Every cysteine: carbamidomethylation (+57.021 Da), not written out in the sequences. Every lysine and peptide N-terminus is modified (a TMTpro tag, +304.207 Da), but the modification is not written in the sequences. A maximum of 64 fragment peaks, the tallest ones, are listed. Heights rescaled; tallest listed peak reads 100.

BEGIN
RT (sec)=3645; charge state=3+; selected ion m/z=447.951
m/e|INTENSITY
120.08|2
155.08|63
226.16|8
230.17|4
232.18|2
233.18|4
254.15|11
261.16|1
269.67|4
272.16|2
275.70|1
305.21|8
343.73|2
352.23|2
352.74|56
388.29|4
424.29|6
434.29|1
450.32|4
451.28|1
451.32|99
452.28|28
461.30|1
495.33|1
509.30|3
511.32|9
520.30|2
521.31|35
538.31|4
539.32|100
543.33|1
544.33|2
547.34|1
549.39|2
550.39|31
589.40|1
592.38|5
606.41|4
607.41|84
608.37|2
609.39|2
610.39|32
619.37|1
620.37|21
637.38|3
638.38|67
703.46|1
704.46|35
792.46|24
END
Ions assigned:
120.08,immonium F
155.08,int. PG
254.15,int. VPG
275.70,y2²⁺
305.21,intact tag
352.74,y4²⁺
424.29,a1
434.29,y1-NH3
451.32,y1
452.28,b1
511.32,a2
521.31,b2-H2O
539.32,b2
550.39,y2
589.40,y3-H2O
607.41,y3
610.39,a3
620.37,b3-H2O
638.38,b3
704.46,y4
792.46,b5
Matches:
1. FSVPGVK: 0.99
Molecular formula: C51[13C]14H106N10[15N]4O15 | Theoretical neutral mass: 1340.8313 Da | Organism: Mus musculus | Neutral mass: 1340.831 Da | Residues whose order the peaks leave open: none

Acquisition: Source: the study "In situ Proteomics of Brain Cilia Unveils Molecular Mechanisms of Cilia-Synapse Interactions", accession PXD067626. The sample is from Mus musculus. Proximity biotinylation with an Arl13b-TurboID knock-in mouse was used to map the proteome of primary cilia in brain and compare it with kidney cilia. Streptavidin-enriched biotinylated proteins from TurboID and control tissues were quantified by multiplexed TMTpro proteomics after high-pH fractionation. Conditions of this sample: extract: streptavidin-enriched biotinylated proteins; fraction: fraction 11. The proteins had been digested by trypsin. Fragmentation was done with HCD.